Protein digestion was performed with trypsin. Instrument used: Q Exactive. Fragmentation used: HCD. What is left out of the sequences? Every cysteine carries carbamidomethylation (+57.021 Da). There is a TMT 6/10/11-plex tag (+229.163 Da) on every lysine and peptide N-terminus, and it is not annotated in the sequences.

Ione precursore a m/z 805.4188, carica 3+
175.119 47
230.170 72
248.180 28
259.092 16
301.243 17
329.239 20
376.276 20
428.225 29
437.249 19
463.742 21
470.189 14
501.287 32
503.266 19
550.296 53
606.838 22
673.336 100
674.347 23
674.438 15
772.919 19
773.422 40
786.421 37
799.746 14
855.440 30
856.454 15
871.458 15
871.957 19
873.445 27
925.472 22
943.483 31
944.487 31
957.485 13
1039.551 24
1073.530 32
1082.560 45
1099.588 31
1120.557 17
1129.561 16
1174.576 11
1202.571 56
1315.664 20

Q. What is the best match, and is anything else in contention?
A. VGDGDLSAEEIPENEVSLRR
Chance of being right: 99%

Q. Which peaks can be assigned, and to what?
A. 175.119 y1, 437.249 y7++, 1099.588 y9, 550.296 y9++, 606.838 y10++, 871.458 y15++, 957.485 y17++, 329.239 b1, 501.287 b3, 673.336 b5, 786.421 b6, 873.445 b7, 944.487 b8, 1073.530 b9, 1202.571 b10, 1315.664 b11, 1120.557 b19++, 1082.560 y9-NH3, 855.440 b7-H2O, 301.243 a1, 1174.576 a10, 799.746 parent-NH3+++, 259.092 EE internal, 470.189 PENE internal, 230.170 cleaved tag, 871.957 y15++ 13C

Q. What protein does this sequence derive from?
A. Ribosomal RNA processing protein 1 homolog B (RRP1B, Q14684), residues 239 to 258.

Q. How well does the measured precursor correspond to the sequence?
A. That is an error of +2.4 ppm, since the calculated m/z is 805.4169.